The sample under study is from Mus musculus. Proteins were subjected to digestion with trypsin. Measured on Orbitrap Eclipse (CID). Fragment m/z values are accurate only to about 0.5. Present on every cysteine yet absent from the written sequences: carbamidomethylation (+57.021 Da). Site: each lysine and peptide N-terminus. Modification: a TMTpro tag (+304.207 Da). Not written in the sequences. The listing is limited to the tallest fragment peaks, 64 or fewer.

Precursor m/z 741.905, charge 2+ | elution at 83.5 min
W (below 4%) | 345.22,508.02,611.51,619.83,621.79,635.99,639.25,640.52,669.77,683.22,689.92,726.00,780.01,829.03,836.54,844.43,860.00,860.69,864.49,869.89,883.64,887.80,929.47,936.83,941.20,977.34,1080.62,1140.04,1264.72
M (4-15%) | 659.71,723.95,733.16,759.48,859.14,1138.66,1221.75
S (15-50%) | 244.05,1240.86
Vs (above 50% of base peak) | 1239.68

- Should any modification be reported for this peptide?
  No, none.

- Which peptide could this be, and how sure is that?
  EIIVTDYTPQ
Assignment confidence: confident, 99%

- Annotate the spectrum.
  1239.68: b8
244.05: y2
1240.86: b8 isotope
1138.66: b7
759.48: b4
733.16: prec-H2O^2
1221.75: b8-H2O
345.22: y3
508.02: y4

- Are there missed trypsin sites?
  Missed cleavages: none.